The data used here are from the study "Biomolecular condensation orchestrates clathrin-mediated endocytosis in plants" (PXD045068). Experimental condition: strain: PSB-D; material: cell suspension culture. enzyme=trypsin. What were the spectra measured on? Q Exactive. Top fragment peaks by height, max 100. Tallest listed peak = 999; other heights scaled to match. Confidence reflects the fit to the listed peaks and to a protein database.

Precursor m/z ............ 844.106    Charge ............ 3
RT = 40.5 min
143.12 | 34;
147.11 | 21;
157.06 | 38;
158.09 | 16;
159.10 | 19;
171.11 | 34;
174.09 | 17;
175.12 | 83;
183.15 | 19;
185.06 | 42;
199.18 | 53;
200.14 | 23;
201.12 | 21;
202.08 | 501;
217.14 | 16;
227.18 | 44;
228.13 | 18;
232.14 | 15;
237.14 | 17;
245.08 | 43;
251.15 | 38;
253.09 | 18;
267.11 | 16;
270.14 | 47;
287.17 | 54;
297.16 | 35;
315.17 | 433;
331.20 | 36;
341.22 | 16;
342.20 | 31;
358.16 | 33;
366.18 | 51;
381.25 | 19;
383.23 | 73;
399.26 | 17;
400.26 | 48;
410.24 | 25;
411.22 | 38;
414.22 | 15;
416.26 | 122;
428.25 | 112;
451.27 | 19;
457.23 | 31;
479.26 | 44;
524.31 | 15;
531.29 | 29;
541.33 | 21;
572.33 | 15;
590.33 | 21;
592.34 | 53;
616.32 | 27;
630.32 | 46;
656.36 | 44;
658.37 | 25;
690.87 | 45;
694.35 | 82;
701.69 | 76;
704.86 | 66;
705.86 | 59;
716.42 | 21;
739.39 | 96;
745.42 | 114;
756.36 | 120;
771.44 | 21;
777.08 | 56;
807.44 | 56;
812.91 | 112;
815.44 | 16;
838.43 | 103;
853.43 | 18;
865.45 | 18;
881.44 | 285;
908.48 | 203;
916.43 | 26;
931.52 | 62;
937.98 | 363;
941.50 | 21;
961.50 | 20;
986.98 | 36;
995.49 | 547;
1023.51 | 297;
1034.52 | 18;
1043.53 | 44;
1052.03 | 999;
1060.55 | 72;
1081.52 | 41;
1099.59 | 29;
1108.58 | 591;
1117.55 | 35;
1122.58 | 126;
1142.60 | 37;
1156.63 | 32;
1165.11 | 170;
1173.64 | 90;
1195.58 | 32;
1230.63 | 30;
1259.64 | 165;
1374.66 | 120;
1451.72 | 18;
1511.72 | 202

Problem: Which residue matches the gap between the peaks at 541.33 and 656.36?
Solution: It works out to 115.03, which fits aspartate (D) (residue mass 115.03).

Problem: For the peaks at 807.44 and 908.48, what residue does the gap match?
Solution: gap=101.04; residue=threonine (T); residue mass=101.05

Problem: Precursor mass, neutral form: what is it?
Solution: (m/z − 1.00728) × 3 = 2529.296 Da.

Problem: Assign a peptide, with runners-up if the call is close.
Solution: SNLLLDIHLHDHVDTLYDQIR
Est. probability: 0.99

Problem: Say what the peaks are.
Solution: y1-NH3 at 158.09, a2 at 174.09, y1 at 175.12, b2-NH3 at 185.06, internal NL-CO at 200.14, b2 at 202.08, internal NL at 228.13, internal HV at 237.14, internal IH at 251.15, internal HD at 253.09, a3 at 287.17, b3-H2O at 297.16, b3 at 315.17, internal NLL at 341.22, internal LLD at 342.20, internal DIH at 366.18, a4 at 400.26, b4-H2O at 410.24, b4-NH3 at 411.22, y3 at 416.26, b4 at 428.25, internal LDIH at 479.26, b5-NH3 at 524.31, y4 at 531.29, b5 at 541.33, y10^2 at 630.32, b6 at 656.36, y5 at 694.35, b12^2 at 704.86, y18^3 at 739.39, y12^2 at 756.36, y19^3 at 777.08, y6 at 807.44, y13^2 at 812.91, precursor-NH3^3 at 838.43, b15-H2O^2 at 853.43, y14^2 at 881.44, y7 at 908.48, y15^2 at 937.98, y16-NH3^2 at 986.98, y16^2 at 995.49, y8 at 1023.51, y17^2 at 1052.03, y18^2 at 1108.58, y9 at 1122.58, b10 at 1156.63, y19^2 at 1165.11, y10 at 1259.64, y11 at 1374.66, y12 at 1511.72
Likely co-fragmented peptide: ILSVVLESVPVSSSIR/2 at m/z 843.00, with b2 at 227.18, y7 at 745.42, y9 at 931.52, y10 at 1060.55, y11 at 1173.64